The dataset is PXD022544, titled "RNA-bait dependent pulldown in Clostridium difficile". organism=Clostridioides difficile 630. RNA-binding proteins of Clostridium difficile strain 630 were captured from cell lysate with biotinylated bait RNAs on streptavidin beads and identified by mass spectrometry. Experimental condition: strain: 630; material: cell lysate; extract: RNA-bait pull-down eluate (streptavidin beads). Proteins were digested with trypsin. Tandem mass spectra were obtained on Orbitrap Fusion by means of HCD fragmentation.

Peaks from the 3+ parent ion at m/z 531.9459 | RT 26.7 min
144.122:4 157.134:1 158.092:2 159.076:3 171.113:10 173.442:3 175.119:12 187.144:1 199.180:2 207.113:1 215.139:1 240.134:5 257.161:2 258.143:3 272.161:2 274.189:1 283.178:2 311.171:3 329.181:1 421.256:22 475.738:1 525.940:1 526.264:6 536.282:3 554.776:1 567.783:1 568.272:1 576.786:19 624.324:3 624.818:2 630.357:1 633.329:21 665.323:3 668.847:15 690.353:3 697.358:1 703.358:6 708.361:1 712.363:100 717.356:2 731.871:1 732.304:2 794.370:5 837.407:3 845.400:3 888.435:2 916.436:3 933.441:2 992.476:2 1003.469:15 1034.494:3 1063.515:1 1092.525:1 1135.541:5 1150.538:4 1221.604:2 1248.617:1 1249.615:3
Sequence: GISALTTREEDFVR
Probability correct: 99%
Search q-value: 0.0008
Species: Clostridioides difficile
Peak identities: 158.092 -> y1-NH3, 159.076 -> SA internal, 171.113 -> b2, 175.119 -> y1, 187.144 -> LT-CO internal, 215.139 -> LT internal, 240.134 -> b3-H2O, 257.161 -> y2-NH3, 258.143 -> b3, 272.161 -> ISA internal, 274.189 -> y2, 311.171 -> b4-H2O, 329.181 -> b4, 421.256 -> y3, 475.738 -> y7^2+, 525.940 -> precursor-H2O^3+, 526.264 -> y8^2+, 536.282 -> y4, 567.783 -> y9-H2O^2+, 568.272 -> y9-NH3^2+, 576.786 -> y9^2+, 624.324 -> y10-H2O^2+, 624.818 -> y10-NH3^2+, 633.329 -> y10^2+, 665.323 -> y5, 668.847 -> y11^2+, 703.358 -> y12-H2O^2+, 712.363 -> y12^2+, 794.370 -> y6, 933.441 -> y7-NH3, 1034.494 -> y8-NH3, 1135.541 -> y9-NH3, 1248.617 -> y10-NH3